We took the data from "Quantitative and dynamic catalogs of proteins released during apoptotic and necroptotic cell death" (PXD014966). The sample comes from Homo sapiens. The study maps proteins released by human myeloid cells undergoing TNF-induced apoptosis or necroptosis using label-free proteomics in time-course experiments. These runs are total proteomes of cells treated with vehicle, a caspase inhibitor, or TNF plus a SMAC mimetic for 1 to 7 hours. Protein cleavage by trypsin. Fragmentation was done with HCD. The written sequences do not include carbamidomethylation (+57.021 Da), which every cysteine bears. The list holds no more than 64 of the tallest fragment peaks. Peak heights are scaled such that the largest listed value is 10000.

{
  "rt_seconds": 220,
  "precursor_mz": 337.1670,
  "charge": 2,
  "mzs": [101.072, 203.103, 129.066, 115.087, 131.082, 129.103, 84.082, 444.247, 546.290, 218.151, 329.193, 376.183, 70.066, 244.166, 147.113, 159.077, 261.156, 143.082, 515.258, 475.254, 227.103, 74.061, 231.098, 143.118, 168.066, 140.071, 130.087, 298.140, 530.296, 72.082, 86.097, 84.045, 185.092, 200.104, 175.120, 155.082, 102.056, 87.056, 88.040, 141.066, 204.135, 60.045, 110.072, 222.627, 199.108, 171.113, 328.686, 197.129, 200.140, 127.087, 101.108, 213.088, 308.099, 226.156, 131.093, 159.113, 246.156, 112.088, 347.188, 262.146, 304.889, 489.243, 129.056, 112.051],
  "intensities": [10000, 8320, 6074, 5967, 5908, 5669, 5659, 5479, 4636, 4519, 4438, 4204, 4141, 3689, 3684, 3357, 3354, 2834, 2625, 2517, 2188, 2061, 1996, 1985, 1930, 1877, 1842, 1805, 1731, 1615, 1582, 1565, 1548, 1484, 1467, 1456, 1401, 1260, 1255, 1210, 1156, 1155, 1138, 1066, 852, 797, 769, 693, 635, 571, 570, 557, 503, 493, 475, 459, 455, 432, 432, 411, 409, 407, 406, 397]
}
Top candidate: SAADGPR (confidence 0.45)
Neutral mass: 672.319 Da
Peak labels:
60.05 a1+
70.07 Imm-P
88.04 Imm-D
112.09 Imm-R-NH3
131.08 a2+
141.07 b2-H2O+
159.08 b2+
175.12 y1+
329.19 y3+
515.26 y5+